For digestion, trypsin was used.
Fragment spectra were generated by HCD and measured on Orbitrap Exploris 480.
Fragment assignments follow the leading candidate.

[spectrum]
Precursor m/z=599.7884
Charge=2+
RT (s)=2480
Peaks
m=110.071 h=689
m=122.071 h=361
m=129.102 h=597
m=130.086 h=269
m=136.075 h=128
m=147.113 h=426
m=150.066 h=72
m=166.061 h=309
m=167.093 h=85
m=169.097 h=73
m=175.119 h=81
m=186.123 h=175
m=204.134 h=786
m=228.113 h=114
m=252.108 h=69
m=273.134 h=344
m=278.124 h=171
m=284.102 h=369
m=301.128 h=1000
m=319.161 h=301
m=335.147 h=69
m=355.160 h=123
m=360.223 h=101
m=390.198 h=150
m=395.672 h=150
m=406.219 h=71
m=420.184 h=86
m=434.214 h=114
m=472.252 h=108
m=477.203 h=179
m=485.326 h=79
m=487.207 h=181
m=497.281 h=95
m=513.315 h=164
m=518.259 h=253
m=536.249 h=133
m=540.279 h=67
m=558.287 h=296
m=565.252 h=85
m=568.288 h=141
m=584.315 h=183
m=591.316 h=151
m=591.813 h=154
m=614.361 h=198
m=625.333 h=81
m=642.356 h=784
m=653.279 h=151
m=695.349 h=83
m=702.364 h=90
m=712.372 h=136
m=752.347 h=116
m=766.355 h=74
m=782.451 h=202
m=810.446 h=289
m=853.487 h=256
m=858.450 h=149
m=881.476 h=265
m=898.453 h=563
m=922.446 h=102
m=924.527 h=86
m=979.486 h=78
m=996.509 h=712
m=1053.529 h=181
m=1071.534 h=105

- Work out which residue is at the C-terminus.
  Lysine (K).

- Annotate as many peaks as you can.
  147.113 [y1 +K], 360.223 [y3 +NV], 497.281 [y4 +H], 584.315 [y5 +S], 712.372 [y6 +Q], 898.453 [y7 +W], 518.259 [y8^2+ +H], 301.128 [b2 +YH], 487.207 [b3 +W], 420.184 [b6^2+ +QSH], 477.203 [b7^2+ +N], 129.102 [y1-H2O], 130.086 [y1-NH3], 695.349 [y6-NH3], 273.134 [a2], 110.071 [immonium H], 136.075 [immonium Y]

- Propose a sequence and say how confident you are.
  YHWQSHNVK
Conf.: near certain

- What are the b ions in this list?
  b2, b3, b6 and b7.

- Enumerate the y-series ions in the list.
  y1, y3, y4, y5, y6, y7 and y8.